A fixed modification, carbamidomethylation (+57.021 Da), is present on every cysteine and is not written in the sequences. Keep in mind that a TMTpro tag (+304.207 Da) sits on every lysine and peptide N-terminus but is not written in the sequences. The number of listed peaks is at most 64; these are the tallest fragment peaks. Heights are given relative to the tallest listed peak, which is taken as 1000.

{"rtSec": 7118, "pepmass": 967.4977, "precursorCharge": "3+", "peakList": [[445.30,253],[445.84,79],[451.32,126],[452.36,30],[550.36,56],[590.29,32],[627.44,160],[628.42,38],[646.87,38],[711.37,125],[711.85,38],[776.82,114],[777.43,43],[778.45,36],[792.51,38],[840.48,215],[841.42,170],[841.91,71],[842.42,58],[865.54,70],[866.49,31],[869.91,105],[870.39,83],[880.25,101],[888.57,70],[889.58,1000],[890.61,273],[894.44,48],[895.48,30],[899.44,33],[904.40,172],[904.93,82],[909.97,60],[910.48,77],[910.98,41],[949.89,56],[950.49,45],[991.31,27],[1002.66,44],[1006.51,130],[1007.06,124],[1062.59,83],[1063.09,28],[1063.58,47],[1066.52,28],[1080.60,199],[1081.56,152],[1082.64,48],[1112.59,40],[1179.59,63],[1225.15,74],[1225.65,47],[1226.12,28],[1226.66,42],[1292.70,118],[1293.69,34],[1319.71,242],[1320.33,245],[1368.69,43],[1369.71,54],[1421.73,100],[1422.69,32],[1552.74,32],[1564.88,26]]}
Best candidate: YEGWPELLEMEGCLPPKPF
ID confidence: 0.99
Lower-ranked matches: none found
Modifications: only the fixed ones
Elemental formula: C123[13C]14H204N24[15N]4O36S2
Calculated mass: 2899.4786 Da
Mass error: -2.5 ppm
Precursor neutral mass: 2899.471 Da
Stretches of unproven order: Y1-W4, P5-E6, E11-G12, P16-K17, P18-F19
Fragment ions: {"y5++": 445.30, "b9++": 711.37, "b10++": 776.82, "y4": 792.51, "b4": 840.48, "b12++": 869.91, "y5": 889.58, "y5 iso1": 890.61, "y6": 1002.66, "b14++": 1006.51, "b6": 1066.52, "b7": 1179.59, "b8": 1292.70, "b8 iso1": 1293.69, "b17++": 1319.71, "b9": 1421.73, "b9 iso1": 1422.69, "b10": 1552.74}

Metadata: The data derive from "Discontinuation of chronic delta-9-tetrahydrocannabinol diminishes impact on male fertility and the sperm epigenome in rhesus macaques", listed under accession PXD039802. The biological material was derived from Macaca mulatta. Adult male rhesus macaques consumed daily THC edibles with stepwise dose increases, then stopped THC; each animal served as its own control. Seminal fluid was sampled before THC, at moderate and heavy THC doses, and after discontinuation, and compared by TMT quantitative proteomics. Sample conditions: run type: fraction series; material: seminal fluid; mixed conditions: pre-THC, moderate THC, heavy THC and post-discontinuation samples plus pooled reference. Digestion was done with trypsin. Spectrometer: Orbitrap Fusion. Low-resolution MS/MS; allow 0.5 m/z on fragment masses.